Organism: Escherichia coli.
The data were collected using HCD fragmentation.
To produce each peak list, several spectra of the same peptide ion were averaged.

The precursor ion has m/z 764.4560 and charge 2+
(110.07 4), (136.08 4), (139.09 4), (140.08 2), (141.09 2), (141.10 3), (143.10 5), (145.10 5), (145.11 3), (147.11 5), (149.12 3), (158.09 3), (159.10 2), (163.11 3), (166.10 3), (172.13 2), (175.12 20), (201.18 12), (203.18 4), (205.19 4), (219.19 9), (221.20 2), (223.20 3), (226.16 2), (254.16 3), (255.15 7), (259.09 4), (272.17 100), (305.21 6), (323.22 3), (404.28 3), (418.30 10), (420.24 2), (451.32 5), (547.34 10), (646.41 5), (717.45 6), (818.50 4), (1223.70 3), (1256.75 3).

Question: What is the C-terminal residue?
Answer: Arginine, symbol R.

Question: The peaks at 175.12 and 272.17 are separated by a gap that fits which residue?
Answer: Gap: 97.05 | Match: proline (P) | Residue mass: 97.05

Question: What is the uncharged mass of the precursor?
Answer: With 1.00728 as the proton mass, (m/z − 1.00728) × 2 = 1526.897 Da.

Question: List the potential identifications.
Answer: {"(itraq8)-IEVATPLLDPR": "99%"}

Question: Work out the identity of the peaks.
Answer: 272.17 y2; 175.12 y1; 418.30 b1; 547.34 b2; 255.15 y2-NH3; 305.21 cleaved tag; 717.45 b4; 646.41 b3; 818.50 b5; 1256.75 b9; 254.16 y2-H2O; 158.09 y1-NH3

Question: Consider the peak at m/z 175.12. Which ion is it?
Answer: Peak at m/z 175.12, assigned y1: the last residue (R), charge 1+.